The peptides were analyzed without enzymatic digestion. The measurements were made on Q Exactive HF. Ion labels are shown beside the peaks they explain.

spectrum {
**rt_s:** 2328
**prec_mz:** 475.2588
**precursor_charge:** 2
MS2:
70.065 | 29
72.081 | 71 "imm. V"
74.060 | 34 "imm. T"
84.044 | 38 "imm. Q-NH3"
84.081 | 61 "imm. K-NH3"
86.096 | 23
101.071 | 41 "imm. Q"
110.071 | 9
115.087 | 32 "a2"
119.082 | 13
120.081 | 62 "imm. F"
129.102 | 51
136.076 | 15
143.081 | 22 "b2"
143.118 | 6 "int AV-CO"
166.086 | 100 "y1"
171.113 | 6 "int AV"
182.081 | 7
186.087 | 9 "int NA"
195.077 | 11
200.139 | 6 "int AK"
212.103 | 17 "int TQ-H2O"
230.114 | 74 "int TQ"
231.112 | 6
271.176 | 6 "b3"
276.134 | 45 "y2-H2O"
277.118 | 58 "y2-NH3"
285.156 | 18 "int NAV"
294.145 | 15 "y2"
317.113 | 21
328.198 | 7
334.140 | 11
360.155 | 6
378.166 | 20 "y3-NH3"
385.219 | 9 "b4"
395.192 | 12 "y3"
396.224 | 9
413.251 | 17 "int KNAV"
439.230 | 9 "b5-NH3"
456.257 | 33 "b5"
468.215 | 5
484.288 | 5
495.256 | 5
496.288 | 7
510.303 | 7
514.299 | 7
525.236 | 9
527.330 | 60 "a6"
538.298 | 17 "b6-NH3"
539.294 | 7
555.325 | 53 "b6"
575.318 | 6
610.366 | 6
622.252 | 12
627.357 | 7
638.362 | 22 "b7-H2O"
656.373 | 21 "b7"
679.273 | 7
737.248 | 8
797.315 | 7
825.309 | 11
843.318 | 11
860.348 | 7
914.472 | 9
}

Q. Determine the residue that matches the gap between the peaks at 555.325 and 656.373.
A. The residue mass of threonine (T) is 101.048, which matches the gap of 101.048.

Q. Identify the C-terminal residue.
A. F, that is, phenylalanine.

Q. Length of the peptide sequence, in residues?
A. Its length is 9 residues.

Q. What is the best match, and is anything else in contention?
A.
* AAKNAVTQF, secure, 99%

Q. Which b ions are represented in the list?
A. b2, b3, b4, b5, b6 and b7.

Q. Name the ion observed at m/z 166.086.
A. m/z 166.086 is due to y1, that is, the last residue (F), charge 1+.

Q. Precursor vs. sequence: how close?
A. With a calculated m/z of 475.2587, the error comes to +0.2 ppm.

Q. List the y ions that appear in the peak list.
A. y1, y2 and y3.